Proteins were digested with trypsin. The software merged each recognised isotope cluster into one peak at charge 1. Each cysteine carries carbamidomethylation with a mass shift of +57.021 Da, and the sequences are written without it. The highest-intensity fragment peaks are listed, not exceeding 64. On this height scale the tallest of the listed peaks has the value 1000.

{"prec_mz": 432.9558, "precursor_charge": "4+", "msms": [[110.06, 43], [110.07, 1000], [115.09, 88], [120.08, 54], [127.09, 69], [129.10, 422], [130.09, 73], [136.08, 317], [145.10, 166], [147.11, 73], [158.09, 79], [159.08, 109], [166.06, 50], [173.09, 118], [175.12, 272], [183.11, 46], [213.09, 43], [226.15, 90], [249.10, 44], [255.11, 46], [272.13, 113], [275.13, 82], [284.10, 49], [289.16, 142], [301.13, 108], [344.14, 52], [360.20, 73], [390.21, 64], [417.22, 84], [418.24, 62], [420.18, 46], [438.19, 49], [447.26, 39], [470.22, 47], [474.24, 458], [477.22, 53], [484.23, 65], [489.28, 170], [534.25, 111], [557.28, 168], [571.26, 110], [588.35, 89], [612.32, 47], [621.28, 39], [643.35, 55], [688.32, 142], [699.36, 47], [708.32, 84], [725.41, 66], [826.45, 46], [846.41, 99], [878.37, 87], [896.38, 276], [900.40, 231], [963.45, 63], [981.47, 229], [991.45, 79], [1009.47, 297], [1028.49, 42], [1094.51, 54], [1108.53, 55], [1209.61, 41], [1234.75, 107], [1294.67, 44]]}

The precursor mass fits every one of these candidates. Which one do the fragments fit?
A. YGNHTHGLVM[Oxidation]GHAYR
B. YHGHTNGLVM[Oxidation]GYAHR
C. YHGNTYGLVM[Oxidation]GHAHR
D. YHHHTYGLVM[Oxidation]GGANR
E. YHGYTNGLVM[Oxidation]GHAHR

Final answer: D, YHHHTYGLVM[Oxidation]GGANR.

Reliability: 99%
Marked peaks:
110.07 imm(H)
136.08 imm(Y)
158.09 y1-NH3
175.12 y1
272.13 y2-NH3
275.13 internal HH
289.16 y2
301.13 b2
360.20 y3
417.22 y4
420.18 b6++
438.19 b3
474.24 y5
557.28 y6-CH4SO
621.28 y6
826.45 y9-CH4SO
878.37 b7-H2O
896.38 b7
981.47 a8
991.45 b8-H2O
1009.47 b8
1108.53 b9